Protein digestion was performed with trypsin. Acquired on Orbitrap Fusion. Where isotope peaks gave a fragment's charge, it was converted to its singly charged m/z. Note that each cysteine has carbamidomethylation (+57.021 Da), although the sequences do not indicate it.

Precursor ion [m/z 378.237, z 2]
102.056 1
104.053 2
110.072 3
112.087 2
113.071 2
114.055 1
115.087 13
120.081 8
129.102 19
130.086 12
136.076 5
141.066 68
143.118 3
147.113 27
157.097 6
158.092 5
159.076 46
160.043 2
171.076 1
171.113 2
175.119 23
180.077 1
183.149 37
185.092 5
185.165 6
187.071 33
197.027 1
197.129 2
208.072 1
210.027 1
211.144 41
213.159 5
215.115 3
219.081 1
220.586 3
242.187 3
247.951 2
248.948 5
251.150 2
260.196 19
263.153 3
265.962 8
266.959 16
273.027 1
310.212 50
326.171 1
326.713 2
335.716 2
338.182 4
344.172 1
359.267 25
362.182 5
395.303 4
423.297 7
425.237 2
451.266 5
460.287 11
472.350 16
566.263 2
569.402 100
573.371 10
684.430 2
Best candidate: ADPIVIK (99%)
Formula: C35H62N8O10; Calculated monoisotopic mass: 754.4589 Da; Intensity explained: 52%
Peaks accounted for:
y5: 569.402
int. PIV: 310.212
a2: 159.076
b2: 187.071
y1: 147.113
y3: 359.267
y1-H2O: 129.102
y2: 260.196
y4: 472.350
y1-NH3: 130.086
int. PIVI: 423.297
y2-H2O: 242.187
y6: 684.430
int. DPIV: 425.237
int. DPI: 326.171